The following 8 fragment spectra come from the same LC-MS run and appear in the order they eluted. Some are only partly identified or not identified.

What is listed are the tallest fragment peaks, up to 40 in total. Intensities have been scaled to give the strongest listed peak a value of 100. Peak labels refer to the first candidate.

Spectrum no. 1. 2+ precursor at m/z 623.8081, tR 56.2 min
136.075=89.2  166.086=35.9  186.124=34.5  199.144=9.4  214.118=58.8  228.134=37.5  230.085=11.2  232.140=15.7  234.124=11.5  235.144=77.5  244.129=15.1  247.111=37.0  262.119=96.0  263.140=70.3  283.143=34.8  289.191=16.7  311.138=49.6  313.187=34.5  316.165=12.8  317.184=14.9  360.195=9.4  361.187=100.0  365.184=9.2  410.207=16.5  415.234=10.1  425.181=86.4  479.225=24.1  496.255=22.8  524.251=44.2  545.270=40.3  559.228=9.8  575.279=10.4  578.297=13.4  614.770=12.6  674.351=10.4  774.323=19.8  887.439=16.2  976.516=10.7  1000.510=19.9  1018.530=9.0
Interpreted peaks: 232.140 (y2+); 545.270 (y5+); 774.323 (y8+); 887.439 (y9+); 1000.510 (y10+); 247.111 (b2+); 360.195 (b3+)
Candidate: VM[Oxidation]LLGGDPTDGR
Confidence: 90%
Intensity explained: 13%
Species: Cupriavidus metallidurans

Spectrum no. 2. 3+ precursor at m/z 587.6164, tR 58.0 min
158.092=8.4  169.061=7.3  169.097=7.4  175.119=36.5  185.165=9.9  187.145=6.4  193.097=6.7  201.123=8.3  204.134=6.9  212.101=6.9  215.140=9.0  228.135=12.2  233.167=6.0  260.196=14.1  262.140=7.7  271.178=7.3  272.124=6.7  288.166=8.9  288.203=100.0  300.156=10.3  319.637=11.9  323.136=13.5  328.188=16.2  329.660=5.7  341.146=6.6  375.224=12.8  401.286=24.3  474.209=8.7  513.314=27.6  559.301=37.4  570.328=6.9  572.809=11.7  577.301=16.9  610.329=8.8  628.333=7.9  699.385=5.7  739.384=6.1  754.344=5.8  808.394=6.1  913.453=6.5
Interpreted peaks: 175.119 (y1+); 513.314 (y5+); 628.333 (y6+); 699.385 (y7+); 754.344 (y14++); 610.329 (b6+); 158.092 (y1-NH3+); 300.156 (internal DIA); 341.146 (internal ADPG)
Candidate: RPGDIAEC[Carbamidomethyl]YADPGIAR
Confidence: 90%
Intensity explained: 22%
Species: Cupriavidus metallidurans

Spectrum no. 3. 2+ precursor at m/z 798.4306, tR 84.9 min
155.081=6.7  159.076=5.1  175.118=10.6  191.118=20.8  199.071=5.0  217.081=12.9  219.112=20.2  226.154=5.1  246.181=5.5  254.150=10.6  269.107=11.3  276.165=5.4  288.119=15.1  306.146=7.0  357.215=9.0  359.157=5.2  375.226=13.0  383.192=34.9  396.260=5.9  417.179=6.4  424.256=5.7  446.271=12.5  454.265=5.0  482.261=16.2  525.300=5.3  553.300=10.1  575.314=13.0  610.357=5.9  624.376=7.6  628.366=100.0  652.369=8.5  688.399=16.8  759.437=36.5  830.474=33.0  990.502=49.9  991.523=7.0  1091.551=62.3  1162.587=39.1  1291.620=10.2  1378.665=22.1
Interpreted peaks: 269.107 (b2+)
Candidate: MHGSLAANAALLEGIK
Confidence: 55%

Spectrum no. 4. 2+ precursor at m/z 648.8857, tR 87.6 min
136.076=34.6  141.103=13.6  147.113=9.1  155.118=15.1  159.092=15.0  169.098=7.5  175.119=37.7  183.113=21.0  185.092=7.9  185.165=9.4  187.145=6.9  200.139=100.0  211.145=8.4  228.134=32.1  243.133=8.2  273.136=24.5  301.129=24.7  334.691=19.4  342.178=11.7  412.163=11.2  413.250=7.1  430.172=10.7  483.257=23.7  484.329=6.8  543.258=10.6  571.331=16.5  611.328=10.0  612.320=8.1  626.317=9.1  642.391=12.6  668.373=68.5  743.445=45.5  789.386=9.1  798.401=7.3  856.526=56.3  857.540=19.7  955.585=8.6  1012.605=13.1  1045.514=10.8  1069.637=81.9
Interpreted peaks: 175.119 (y1+); 484.329 (y4+); 642.391 (y6+); 743.445 (y7+); 856.526 (y8+); 955.585 (y9+); 1012.605 (y10+); 1069.637 (y11+); 228.134 (b2+); 342.178 (b4+); 200.139 (a2+); 185.092 (internal SP); 211.145 (internal PI)
Candidate: NIGGVLTASPIVR
Confidence: 99%
Intensity explained: 49%
Species: Cupriavidus metallidurans

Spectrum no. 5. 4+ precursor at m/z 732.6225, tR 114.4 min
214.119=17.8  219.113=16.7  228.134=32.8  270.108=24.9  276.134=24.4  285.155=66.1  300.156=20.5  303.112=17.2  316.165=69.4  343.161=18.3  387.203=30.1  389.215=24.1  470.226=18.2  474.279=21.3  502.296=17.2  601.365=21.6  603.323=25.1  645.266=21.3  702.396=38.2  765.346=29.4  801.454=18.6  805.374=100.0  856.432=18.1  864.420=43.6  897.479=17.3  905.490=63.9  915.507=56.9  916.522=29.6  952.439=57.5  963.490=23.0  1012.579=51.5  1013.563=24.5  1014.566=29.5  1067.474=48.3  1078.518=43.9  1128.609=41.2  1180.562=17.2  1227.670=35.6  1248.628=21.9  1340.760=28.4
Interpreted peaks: 389.215 (y4+); 502.296 (y5+); 601.365 (y6+); 1012.579 (y10+); 303.112 (b3+); 645.266 (b7+)
Candidate: AAC[Carbamidomethyl]AEAAAAGAGVVEAVNFNAPSQVVIAGNK
Confidence: 60%
Apparently also in the isolation window: GLNLDFPLSDDMK, charge 2, m/z 732.85; its peaks: 285.155 (b3+); 805.374 (y7+); 952.439 (y8+); 1067.474 (y9+); 1180.562 (y10+)

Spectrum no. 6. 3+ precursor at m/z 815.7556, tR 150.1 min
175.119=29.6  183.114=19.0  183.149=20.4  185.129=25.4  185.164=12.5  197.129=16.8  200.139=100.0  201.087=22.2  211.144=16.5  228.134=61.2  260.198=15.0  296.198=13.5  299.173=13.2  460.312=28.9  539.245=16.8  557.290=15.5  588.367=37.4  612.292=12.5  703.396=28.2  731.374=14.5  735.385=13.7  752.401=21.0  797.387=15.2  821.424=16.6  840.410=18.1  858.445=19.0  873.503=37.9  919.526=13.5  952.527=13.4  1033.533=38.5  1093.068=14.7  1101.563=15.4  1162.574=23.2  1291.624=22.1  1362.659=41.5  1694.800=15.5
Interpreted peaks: 260.198 (y2+); 460.312 (y4+); 588.367 (y6+); 703.396 (y7+); 873.503 (y9+); 1033.533 (y10+); 1162.574 (y11+); 1291.624 (y12+); 1362.659 (y13+); 228.134 (b2+); 299.173 (b3+); 539.245 (b6-NH3+); 752.401 (b8-H2O+); 840.410 (b9-NH3+); 200.139 (a2+); 185.129 (internal IA); 201.087 (internal AE)
Candidate: NIADAATLSLIAEEC[Carbamidomethyl]GLDGASLLK
Confidence: 90%
Intensity explained: 64%
Species: Cupriavidus metallidurans

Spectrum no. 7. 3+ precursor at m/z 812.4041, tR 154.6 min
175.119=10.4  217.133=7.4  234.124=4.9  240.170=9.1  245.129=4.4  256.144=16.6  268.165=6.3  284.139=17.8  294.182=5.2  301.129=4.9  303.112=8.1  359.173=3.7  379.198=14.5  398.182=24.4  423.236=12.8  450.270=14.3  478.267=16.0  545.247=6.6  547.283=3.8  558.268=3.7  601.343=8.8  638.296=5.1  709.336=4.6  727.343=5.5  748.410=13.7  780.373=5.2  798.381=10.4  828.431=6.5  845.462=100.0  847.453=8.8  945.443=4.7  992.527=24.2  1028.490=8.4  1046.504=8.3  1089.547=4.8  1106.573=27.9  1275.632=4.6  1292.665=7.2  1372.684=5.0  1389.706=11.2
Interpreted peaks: 175.119 (y1+); 601.343 (y5+); 748.410 (y6+); 845.462 (y7+); 423.236 (y7++); 992.527 (y8+); 1106.573 (y9+); 1292.665 (y10+); 1389.706 (y11+); 727.343 (b7+); 798.381 (b8+); 945.443 (b9+); 1046.504 (b10+); 828.431 (y7-NH3+); 1089.547 (y9-NH3+); 1275.632 (y10-NH3+); 1372.684 (y11-NH3+); 379.198 (b4-H2O+); 478.267 (b5-H2O+); 638.296 (b6-H2O+); 709.336 (b7-H2O+); 780.373 (b8-H2O+); 1028.490 (b10-H2O+); 217.133 (internal FP-CO); 245.129 (internal FP); 256.144 (internal PW-CO); 268.165 (internal PIG); 284.139 (internal PW); 301.129 (internal WN); 303.112 (internal C[Carbamidomethyl]AA); 359.173 (internal NFP); 398.182 (internal PWN); 545.247 (internal PWNF); 558.268 (internal PFNQA)
Candidate: EPIGVC[Carbamidomethyl]AAFTPWNFPFNQAIR
Confidence: 99%
Intensity explained: 90%
Species: Cupriavidus metallidurans

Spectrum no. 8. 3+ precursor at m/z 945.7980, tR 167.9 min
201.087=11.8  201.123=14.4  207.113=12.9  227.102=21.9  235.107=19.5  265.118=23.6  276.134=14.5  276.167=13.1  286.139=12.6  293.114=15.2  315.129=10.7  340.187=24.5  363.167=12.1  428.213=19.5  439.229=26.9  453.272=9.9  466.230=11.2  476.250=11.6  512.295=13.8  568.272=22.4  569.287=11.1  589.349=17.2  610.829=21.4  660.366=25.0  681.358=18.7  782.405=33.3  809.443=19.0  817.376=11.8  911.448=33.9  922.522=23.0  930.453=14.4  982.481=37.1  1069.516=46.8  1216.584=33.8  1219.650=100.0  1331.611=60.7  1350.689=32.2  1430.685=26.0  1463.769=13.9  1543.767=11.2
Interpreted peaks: 276.167 (y2+); 439.229 (y3+); 568.272 (y4+); 681.358 (y5+); 782.405 (y6+); 911.448 (y7+); 982.481 (y8+); 1069.516 (y9+); 1216.584 (y10+); 1331.611 (y11+); 1430.685 (y12+); 1543.767 (y13+); 293.114 (b2+); 817.376 (b7+); 930.453 (b8+); 265.118 (a2+); 201.087 (internal AE); 201.123 (internal LS); 207.113 (internal YA-CO); 227.102 (internal PE); 235.107 (internal YA); 276.134 (internal FQ); 340.187 (internal PEL); 363.167 (internal SFQ); 453.272 (internal PELL); 476.250 (internal LSFQ)
Candidate: EYANPELLSFQLVDFSAETLEYTR
Confidence: 99%
Intensity explained: 64%
Species: Cupriavidus metallidurans

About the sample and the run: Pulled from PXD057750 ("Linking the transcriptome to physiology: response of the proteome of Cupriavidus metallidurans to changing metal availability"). Origin (species): Cupriavidus metallidurans CH34. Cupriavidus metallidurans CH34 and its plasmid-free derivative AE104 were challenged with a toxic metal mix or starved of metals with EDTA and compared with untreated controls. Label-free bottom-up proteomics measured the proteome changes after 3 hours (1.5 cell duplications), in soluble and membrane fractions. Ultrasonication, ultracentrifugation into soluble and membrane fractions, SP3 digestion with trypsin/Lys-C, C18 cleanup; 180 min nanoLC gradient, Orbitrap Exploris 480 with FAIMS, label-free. Sample details: medium: Tris-buffered mineral salt medium with sodium gluconate. The digesting enzyme was trypsin. The measurements used Orbitrap Exploris 480 as the mass spectrometer and HCD for fragmentation.